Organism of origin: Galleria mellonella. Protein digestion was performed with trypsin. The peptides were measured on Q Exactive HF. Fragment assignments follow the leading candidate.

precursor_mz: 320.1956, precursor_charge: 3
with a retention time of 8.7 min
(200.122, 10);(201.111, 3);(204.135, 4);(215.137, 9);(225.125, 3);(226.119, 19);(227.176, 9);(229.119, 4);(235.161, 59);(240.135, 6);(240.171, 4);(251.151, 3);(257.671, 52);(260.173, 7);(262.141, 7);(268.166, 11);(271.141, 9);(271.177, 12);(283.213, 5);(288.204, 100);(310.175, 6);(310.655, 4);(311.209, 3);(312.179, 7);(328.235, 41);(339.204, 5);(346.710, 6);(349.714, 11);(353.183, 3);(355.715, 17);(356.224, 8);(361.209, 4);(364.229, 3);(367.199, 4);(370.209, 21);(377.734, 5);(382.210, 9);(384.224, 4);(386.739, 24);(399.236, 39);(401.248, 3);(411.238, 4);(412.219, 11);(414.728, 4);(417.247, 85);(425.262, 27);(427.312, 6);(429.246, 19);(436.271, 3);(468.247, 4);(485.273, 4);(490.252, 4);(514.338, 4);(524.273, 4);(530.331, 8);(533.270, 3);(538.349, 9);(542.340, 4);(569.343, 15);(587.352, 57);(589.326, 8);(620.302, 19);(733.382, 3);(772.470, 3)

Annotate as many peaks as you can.
y2 +LR: 288.204
y3 +E: 417.247
y4 +I: 530.331
y5 +G: 587.352
y6 +K(cam): 772.470
y6(2+): 386.739
y7(2+) +V: 436.271
b4: 429.246
y2-NH3: 271.177
y3-H2O: 399.236
y3-H2O(2+): 200.122
y5-H2O: 569.343
y6-H2O(2+): 377.734
b4-H2O: 411.238
b4-NH3: 412.219
internal K(cam)GIE: 485.273

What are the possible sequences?
SVK(cam)GIELR [90%]

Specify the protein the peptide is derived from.
Alaserpin isoform X2 (LOC113511617, A0A6J1WJX6), residues 102 to 109 (shared; other genes: 1).